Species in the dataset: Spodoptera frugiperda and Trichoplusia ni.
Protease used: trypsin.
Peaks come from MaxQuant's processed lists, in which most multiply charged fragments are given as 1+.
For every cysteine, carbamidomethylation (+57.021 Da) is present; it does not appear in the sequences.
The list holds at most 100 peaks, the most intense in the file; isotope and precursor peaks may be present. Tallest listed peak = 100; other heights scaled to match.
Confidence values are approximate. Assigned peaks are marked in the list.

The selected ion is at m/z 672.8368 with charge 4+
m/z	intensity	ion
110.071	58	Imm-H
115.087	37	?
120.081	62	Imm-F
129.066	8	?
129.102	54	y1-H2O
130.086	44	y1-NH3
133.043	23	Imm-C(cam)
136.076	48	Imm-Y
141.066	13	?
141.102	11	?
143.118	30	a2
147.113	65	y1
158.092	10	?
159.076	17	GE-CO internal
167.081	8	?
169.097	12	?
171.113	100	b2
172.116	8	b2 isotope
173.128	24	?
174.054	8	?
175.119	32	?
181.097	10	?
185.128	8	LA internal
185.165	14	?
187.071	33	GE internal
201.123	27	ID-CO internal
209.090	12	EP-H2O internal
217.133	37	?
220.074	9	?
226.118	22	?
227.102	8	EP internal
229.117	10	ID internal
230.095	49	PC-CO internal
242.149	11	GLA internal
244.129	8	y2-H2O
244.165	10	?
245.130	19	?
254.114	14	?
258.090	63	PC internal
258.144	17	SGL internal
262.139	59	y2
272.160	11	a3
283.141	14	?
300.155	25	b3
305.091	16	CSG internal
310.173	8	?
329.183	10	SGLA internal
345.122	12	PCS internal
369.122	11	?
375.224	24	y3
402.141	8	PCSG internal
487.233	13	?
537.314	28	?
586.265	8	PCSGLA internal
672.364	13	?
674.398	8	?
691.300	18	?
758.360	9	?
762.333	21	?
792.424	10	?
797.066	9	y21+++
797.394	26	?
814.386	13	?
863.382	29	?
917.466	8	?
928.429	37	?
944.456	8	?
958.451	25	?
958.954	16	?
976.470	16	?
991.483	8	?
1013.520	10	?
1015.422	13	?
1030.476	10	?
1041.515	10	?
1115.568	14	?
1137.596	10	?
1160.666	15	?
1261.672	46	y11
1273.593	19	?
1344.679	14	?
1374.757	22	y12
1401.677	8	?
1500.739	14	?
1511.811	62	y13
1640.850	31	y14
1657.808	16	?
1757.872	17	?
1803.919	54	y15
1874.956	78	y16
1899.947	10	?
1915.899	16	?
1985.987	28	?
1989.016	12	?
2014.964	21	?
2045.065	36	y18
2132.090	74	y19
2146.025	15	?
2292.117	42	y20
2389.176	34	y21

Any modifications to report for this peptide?
Negative.

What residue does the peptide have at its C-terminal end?
Lysine, K.

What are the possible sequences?
#1 IGEPCSGLAYEHICGRPLGFVIDK - 99%

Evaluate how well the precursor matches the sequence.
Expected m/z 672.8373; deviation -0.7 ppm.

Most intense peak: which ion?
The ion b2 gives the peak at m/z 171.113; it corresponds to the first 2 residues (IG), charge 1+.